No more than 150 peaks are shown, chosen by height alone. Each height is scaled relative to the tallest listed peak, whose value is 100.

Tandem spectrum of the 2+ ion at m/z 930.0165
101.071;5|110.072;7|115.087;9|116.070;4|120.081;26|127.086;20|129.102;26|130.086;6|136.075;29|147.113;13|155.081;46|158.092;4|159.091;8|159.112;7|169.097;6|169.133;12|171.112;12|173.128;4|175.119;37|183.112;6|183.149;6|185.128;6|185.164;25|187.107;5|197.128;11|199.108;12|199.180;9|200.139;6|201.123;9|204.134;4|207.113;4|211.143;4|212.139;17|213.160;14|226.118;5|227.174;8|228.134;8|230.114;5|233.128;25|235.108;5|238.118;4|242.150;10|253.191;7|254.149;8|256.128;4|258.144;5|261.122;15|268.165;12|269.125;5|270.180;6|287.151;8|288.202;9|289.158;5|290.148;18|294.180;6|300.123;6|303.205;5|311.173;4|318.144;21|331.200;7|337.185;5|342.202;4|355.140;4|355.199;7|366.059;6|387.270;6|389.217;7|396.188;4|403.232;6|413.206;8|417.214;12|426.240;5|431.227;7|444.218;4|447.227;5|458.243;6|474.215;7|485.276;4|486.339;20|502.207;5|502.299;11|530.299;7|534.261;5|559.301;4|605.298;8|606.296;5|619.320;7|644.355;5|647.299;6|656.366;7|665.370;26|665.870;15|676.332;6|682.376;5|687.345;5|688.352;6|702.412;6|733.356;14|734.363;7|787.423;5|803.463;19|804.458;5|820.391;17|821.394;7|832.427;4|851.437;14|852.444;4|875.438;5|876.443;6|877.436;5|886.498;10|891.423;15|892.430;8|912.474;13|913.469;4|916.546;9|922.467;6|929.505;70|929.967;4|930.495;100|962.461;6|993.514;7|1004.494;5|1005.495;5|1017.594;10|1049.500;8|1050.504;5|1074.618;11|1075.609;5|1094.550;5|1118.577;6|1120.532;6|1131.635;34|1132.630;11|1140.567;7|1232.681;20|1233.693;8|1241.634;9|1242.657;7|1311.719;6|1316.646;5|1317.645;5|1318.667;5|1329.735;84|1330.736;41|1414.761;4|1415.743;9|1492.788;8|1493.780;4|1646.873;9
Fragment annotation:
m/z 175.119: y(1)
m/z 288.202: y(2)
m/z 387.270: y(3)
m/z 486.339: y(4)
m/z 702.412: y(6)
m/z 803.463: y(7)
m/z 916.546: y(8)
m/z 1017.594: y(9)
m/z 1074.618: y(10)
m/z 1131.635: y(11)
m/z 1232.681: y(12)
m/z 1329.735: y(13)
m/z 665.370: y(13)++
m/z 1492.788: y(14)
m/z 1646.873: y(16)
m/z 213.160: b(2)
m/z 270.180: b(3)
m/z 530.299: b(5)
m/z 158.092: y(1)-NH3
m/z 1311.719: y(13)-H2O
m/z 656.366: y(13)-H2O++
m/z 185.164: a(2)
m/z 502.299: a(5)
m/z 238.118: internal PTG-H2O
m/z 256.128: internal PTG
m/z 268.165: internal IGP
m/z 318.144: internal GPY
m/z 431.227: internal IGPY
m/z 136.075: Imm-Y
m/z 665.870: y(13)++ isotope
m/z 1132.630: y(11) isotope
m/z 1233.693: y(12) isotope
m/z 1330.736: y(13) isotope
m/z 1493.780: y(14) isotope
ID: VIGPYPTGGTITTDVVLR - 99%
Modified residues: none; Theoretical neutral mass: 1858.0200 Da; Error: -0.8 ppm; Matched intensity: 34%; Bonds covered: 15 of 17; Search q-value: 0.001

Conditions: Sample species: Prorocentrum donghaiense. The sample: material: cells (field phytoplankton); setting: coastal sea, dinoflagellate bloom area; extract: tryptic peptides, high-pH reversed-phase fraction. The proteins were cleaved with trypsin. Mass spectrometer Q Exactive HF, fragmentation HCD.